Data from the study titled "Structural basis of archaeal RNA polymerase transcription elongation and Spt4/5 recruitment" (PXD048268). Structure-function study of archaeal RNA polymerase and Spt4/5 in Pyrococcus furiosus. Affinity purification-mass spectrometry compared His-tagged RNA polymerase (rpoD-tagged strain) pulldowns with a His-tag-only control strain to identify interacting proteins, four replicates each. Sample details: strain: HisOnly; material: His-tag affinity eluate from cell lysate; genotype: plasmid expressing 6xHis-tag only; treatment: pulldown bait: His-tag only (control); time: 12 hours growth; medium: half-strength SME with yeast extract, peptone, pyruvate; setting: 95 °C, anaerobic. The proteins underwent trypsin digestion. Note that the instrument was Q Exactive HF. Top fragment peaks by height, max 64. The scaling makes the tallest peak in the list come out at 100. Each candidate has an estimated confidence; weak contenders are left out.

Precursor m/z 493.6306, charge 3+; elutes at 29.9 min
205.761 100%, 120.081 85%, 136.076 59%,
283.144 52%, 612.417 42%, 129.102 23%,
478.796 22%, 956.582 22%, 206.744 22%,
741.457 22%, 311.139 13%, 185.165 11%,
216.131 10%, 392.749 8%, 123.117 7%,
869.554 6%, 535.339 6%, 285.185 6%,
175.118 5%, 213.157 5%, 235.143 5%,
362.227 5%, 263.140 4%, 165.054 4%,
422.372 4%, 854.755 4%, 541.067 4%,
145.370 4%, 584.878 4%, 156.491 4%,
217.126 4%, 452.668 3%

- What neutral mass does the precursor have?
  The m/z less the proton mass (1.00728), all multiplied by 3, is 1477.870 Da.

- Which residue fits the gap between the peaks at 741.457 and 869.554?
  Peak-to-peak difference 128.097; matches lysine (K), residue mass 128.095.

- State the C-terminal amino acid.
  Residue: arginine (R).

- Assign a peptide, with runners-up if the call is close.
    FYVISKEPLKVR, confident

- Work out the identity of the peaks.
  120.081 immonium F
136.076 immonium Y
175.118 y1
185.165 internal VI-CO
213.157 internal VI
235.143 internal YV-CO
263.140 internal YV
283.144 a2
311.139 b2
362.227 y6-H2O++
478.796 y8++
535.339 y9++
584.878 y10++
612.417 y5
741.457 y6
869.554 y7
956.582 y8